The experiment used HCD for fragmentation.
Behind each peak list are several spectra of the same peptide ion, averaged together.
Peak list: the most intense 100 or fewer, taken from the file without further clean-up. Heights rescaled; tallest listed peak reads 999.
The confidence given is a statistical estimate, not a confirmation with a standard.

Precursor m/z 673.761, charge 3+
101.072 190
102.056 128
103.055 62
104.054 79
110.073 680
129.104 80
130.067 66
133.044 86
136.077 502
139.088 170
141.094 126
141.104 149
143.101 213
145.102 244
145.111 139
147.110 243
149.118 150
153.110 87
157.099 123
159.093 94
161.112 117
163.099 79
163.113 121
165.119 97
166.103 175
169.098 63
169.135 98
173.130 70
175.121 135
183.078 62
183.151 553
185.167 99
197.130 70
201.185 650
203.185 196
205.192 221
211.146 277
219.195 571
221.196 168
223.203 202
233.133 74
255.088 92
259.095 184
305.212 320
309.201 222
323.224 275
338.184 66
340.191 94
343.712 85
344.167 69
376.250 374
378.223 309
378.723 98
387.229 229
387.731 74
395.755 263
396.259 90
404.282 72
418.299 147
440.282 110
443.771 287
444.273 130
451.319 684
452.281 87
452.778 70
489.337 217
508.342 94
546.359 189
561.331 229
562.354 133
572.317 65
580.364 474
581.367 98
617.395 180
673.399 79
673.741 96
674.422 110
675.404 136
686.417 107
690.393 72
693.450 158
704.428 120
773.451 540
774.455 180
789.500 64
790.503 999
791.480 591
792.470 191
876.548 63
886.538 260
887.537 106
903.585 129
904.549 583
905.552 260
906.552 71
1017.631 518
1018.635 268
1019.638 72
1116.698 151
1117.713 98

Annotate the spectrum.
ion	m/z
y1+	451.32
y2+	580.36
y3+	693.45
y4+	790.50
y4++	395.76
y5+	903.59
b1+	376.25
b2+	489.34
b3+	546.36
b4+	617.40
b5+	704.43
b7+	904.55
b8+	1017.63
b9+	1116.70
y2-H2O+	562.35
b5-H2O+	686.42
b6-H2O+	773.45
b7-H2O+	886.54
a7+	876.55
int(PIE)	340.19
imm(E)	102.06
intact tag	305.21
y4++ M+1	396.26
y2+ M+1	581.37
b6-H2O+ M+1	774.46
b7-H2O+ M+1	887.54
b7+ M+1	905.55
b7+ M+2	906.55
b8+ M+1	1018.64
b8+ M+2	1019.64
b9+ M+1	1117.71

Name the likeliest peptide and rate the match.
1. [iTRAQ8plex]-ALGASSILVLPIEK[iTRAQ8plex] - 0.99

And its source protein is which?
ATP phosphoribosyltransferase (hisG, P60757), residues 283 to 296.

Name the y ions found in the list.
y1, y2, y3, y4 and y5.

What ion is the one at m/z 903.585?
For m/z 903.585, the assignment is y5+: the last 5 residues (LPIEK), charge 1+.